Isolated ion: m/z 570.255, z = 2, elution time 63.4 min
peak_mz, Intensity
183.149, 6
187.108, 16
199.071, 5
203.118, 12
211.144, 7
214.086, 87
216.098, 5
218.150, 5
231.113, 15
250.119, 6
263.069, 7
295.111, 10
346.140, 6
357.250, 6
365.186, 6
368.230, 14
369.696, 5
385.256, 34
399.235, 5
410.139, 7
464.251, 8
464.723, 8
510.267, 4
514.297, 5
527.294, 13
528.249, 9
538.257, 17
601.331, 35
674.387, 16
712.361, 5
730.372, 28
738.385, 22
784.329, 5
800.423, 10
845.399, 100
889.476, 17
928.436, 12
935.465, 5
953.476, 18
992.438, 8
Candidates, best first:
1) FM[+15.9949]DESEPLR	99%
Elemental formula: C48H74N12O18S
Explained intensity: 52%
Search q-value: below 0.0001
Source protein: Pentapeptide repeat family protein (CT0918, Q8KDX6)
Protein positions: 374-382
Organism: Chlorobaculum tepidum
Measured neutral mass: 1138.495 Da
Assigned peaks:
845.399 y7
601.331 y5
385.256 y3
730.372 y6
538.257 precursor-CH4SO^2+
231.113 b2-CH4SO
368.230 y3-NH3
928.436 y8-CH4SO
295.111 b2
992.438 y8
410.139 b3
211.144 internal PL
263.069 internal M[+15.9949]D
183.149 internal PL-CO
346.140 b3-CH4SO
712.361 y6-H2O
514.297 y4
Another precursor seems to contribute: SVGGTPIYM[+15.9949]AK, 2+, precursor 570.29. Ions: b2 187.108, y2 218.150, y3 365.186, y4 528.249, y6 738.385, y9 953.476

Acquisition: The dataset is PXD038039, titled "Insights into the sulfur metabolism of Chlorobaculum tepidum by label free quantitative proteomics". Species sampled: Chlorobaculum tepidum TLS. Sample details: material: whole cell lysate; time: 20 hours post incubation. Protease: trypsin. Method used for fragmentation: HCD.